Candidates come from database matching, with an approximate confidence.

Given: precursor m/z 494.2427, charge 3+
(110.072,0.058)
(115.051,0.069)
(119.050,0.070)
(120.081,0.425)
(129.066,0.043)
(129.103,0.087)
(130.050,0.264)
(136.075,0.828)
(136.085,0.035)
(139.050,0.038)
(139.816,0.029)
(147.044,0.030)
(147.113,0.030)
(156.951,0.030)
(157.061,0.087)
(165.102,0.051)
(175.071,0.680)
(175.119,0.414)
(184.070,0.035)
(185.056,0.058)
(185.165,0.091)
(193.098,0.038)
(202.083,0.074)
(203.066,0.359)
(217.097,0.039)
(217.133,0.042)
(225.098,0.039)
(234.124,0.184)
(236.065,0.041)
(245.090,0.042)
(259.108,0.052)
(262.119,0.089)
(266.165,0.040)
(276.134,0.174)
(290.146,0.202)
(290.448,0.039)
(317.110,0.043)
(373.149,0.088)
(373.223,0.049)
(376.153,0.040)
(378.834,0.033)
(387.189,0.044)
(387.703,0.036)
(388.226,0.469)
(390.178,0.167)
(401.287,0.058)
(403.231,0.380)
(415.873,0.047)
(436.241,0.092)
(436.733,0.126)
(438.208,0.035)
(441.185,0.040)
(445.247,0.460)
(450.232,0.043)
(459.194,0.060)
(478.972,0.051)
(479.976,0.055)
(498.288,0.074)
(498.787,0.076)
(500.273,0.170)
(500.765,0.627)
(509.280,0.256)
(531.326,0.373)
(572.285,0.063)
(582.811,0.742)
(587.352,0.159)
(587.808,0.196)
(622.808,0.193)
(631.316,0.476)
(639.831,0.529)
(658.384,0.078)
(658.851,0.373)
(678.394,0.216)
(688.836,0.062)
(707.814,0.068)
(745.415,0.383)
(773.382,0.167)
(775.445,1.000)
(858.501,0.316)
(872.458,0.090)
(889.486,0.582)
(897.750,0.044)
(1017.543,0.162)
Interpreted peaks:
m/z 175.12: y1
m/z 290.15: y2
m/z 403.23: y3
m/z 531.33: y4
m/z 266.17: y4 2+
m/z 678.39: y5
m/z 775.45: y6
m/z 388.23: y6 2+
m/z 889.49: y7
m/z 445.25: y7 2+
m/z 1017.54: y8
m/z 509.28: y8 2+
m/z 582.81: y9 2+
m/z 639.83: y10 2+
m/z 203.07: b2
m/z 317.11: b3
m/z 872.46: y7-NH3
m/z 436.24: y7-H2O 2+
m/z 436.73: y7-NH3 2+
m/z 500.27: y8-H2O 2+
m/z 500.77: y8-NH3 2+
m/z 631.32: y10-NH3 2+
m/z 185.06: b2-H2O
m/z 175.07: a2
m/z 184.07: SN-H2O internal
m/z 202.08: SN internal
m/z 234.12: NF-CO internal
m/z 262.12: NF internal
m/z 276.13: FQ internal
m/z 373.22: PFK internal
m/z 390.18: NFQ internal
m/z 120.08: Imm-F
Top hit: DSNFQNPFKIDR
Confidence in the match: 99%
Mods: none | Elemental formula: C65H97N19O21 | Calculated monoisotopic mass: 1479.7106 Da | Intensity explained: 66% | Protein: Coiled-coil domain-containing protein 134 (CCDC134, Q9H6E4) | Position in protein: 175-186 | Species: Homo sapiens | Measured neutral mass: 1479.706 Da
Probable second peptide in the scan: YGYTHLSAGELLR, charge 3, m/z 493.92; its peaks: y3 401.29, y5 587.35, y6 658.38, y7 745.42, y8 858.50

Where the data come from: The analysed material came from Homo sapiens. Enzymatic digestion was performed using trypsin. The technique used to fragment the peptides was HCD.